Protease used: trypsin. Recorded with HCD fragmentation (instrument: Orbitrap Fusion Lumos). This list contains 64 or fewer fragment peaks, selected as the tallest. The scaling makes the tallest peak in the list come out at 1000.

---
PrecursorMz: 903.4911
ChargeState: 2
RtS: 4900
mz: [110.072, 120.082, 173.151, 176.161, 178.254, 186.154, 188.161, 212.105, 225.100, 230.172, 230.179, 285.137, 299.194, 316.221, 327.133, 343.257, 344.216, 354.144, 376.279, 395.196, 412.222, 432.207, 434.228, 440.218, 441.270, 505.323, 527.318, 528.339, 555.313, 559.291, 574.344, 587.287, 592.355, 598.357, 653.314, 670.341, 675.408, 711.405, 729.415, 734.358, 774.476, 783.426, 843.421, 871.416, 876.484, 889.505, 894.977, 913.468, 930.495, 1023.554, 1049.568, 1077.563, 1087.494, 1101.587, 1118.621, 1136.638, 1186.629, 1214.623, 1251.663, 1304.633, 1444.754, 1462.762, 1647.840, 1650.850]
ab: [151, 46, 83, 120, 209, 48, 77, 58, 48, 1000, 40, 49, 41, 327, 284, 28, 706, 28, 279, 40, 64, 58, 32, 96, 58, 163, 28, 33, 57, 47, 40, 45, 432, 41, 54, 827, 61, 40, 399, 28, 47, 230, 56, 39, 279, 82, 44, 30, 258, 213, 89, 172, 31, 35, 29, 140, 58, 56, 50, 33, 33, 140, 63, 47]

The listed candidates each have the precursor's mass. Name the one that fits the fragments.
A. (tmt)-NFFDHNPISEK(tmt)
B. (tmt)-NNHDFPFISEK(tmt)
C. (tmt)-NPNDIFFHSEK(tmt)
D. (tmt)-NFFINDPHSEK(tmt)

The answer is C. The number of matched b and y ions is 6 for A, 6 for B, 17 for C and 8 for D.

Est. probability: 0.99
Identified fragments:
imm. H: 110.072
imm. F: 120.082
internal PN: 212.105
internal HS: 225.100
intact tag: 230.172
internal FH: 285.137
a1: 316.221
internal PND: 327.133
b1: 344.216
internal HSE: 354.144
y1: 376.279
internal FFH: 432.207
internal PNDI: 440.218
b2: 441.270
y2: 505.323
a3: 527.318
b3: 555.313
y3-H2O: 574.344
internal PNDIF: 587.287
y3: 592.355
b4-NH3: 653.314
b4: 670.341
y4-H2O: 711.405
y4: 729.415
internal PNDIFF: 734.358
b5: 783.426
y5: 876.484
prec-NH3(2+): 894.977
b6-NH3: 913.468
b6: 930.495
y6: 1023.554
a7: 1049.568
b7: 1077.563
y7-H2O: 1118.621
y7: 1136.638
a8: 1186.629
b8: 1214.623
y8: 1251.663
y10-H2O: 1444.754
y10: 1462.762